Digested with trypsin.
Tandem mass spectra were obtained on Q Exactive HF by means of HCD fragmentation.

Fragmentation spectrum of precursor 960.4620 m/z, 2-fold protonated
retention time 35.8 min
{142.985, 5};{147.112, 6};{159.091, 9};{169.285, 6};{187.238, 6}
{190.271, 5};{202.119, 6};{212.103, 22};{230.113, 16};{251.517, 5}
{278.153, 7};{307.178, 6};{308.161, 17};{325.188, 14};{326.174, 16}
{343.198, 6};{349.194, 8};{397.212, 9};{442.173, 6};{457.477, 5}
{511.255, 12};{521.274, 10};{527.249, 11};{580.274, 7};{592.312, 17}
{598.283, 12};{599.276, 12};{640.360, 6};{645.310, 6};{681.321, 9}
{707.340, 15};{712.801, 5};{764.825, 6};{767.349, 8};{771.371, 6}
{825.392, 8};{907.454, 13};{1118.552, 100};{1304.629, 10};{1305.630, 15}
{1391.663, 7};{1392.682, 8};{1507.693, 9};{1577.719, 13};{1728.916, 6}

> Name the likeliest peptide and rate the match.
QTIADSWPNSIDATAAMK
How sure: confident

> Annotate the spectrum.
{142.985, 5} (n/a);{147.112, 6} (y1);{159.091, 9} (Imm-W);{169.285, 6} (n/a);{187.238, 6} (n/a)
{190.271, 5} (n/a);{202.119, 6} (a2);{212.103, 22} (b2-H2O);{230.113, 16} (b2);{251.517, 5} (n/a)
{278.153, 7} (y2);{307.178, 6} (n/a);{308.161, 17} (n/a);{325.188, 14} (b3-H2O);{326.174, 16} (b3-NH3)
{343.198, 6} (b3);{349.194, 8} (y3);{397.212, 9} (b4-NH3);{442.173, 6} (n/a);{457.477, 5} (n/a)
{511.255, 12} (y10^2);{521.274, 10} (y5);{527.249, 11} (PNSID internal);{580.274, 7} (n/a);{592.312, 17} (y6)
{598.283, 12} (b6-H2O);{599.276, 12} (n/a);{640.360, 6} (n/a);{645.310, 6} (n/a);{681.321, 9} (n/a)
{707.340, 15} (y7);{712.801, 5} (n/a);{764.825, 6} (n/a);{767.349, 8} (n/a);{771.371, 6} (n/a)
{825.392, 8} (n/a);{907.454, 13} (y9);{1118.552, 100} (y11);{1304.629, 10} (y12);{1305.630, 15} (y12 13C)
{1391.663, 7} (y13);{1392.682, 8} (n/a);{1507.693, 9} (n/a);{1577.719, 13} (y15);{1728.916, 6} (n/a)

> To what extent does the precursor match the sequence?
Against the calculated m/z of 960.4620, the error is 0.0 ppm.

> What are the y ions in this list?
y1, y2, y3, y5, y6, y7, y9, y10, y11, y12, y13 and y15.

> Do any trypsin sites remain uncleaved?
Zero missed sites.